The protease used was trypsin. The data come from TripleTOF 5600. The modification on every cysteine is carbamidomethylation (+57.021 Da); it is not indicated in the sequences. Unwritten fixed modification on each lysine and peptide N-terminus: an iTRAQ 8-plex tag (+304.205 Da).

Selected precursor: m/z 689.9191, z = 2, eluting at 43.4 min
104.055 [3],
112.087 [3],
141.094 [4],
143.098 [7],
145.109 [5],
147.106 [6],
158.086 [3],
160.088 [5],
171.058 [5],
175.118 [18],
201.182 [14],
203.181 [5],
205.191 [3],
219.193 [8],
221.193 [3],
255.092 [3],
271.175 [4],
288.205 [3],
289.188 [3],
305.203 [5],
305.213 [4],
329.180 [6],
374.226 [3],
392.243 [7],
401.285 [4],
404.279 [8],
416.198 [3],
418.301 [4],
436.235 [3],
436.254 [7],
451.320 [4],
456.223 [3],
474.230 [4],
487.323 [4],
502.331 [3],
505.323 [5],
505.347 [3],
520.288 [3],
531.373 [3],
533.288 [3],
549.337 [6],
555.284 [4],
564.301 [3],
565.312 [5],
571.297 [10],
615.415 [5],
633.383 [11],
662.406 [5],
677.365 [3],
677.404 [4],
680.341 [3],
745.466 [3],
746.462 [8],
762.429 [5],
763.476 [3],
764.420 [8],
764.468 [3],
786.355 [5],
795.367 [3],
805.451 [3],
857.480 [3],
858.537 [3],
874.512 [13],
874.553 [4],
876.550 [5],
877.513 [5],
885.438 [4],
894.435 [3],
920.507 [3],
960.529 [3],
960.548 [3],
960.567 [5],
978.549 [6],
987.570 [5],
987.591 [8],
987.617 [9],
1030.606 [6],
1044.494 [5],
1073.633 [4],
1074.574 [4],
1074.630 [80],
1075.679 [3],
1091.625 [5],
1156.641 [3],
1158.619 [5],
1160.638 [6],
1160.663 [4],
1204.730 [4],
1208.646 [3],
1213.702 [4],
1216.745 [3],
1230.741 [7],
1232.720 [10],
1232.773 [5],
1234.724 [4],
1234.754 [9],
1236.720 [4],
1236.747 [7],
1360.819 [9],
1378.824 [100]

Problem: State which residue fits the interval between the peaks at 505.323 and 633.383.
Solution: The spacing of 128.060 matches glutamine (Q), whose residue mass is 128.059.

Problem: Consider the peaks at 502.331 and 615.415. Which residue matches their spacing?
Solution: Peak-to-peak difference 113.084; matches leucine or isoleucine (L/I), residue mass 113.084.

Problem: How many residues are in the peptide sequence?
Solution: Peptide length = 9 residues.

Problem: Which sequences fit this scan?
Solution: SIQMLTLLR
Posterior probability: 99%

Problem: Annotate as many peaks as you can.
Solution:
104.055	imm(M)
112.087	imm(R-NH3)
175.118	y1
271.175	y2-NH3
288.205	y2
305.213	cleaved tag
392.243	b1
401.285	y3
487.323	b2-H2O
502.331	y4
505.323	b2
615.415	y5
633.383	b3
746.462	y6
764.420	b4
857.480	y7-NH3
874.512	y7
877.513	b5
960.548	b6-H2O
978.549	b6
987.591	y8
1073.633	b7-H2O
1074.630	b7-NH3
1091.625	b7
1204.730	b8
1378.824	precursor